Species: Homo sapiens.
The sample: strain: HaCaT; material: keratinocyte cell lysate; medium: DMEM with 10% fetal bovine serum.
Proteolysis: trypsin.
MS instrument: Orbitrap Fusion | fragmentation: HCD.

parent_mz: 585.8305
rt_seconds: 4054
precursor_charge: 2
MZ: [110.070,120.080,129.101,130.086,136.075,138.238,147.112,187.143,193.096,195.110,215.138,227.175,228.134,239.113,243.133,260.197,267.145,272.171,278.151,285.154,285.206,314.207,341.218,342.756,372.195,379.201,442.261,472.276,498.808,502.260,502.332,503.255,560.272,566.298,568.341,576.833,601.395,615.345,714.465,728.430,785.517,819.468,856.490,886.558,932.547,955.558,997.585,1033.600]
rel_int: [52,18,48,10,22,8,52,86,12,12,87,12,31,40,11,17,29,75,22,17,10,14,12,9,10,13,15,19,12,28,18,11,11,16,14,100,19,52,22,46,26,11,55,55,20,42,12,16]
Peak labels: y(1) at 147.11 | y(2) at 278.15 | y(3) at 379.20 | y(7) at 819.47 | y(8) at 932.55 | y(9) at 1033.60 | b(2) at 239.11 | b(5) at 566.30 | y(1)-H2O at 129.10 | y(1)-NH3 at 130.09 | p-H2O^2 at 576.83 | imm(H) at 110.07
What it could be:
1. HTIVDILTMK: secure
Elemental formula: C52H91N13O15S
Theoretical neutral mass: 1169.6478 Da
Intensity explained: 30%
Backbone bonds with an ion: 7 of 9
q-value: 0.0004
Source protein: Cytoskeleton-associated protein 2 (CKAP2, Q8WWK9)
Taxon: Homo sapiens
Observed mass: 1169.646 Da
Further peaks fit a co-eluting peptide: TLVQILTEPR, 2+, precursor 585.35. Ions: b(2) at 215.14 | y(2) at 272.17 | b(3) at 314.21 | y(4) at 502.26 | y(5) at 615.35 | y(6) at 728.43 | y(7) at 856.49 | y(8) at 955.56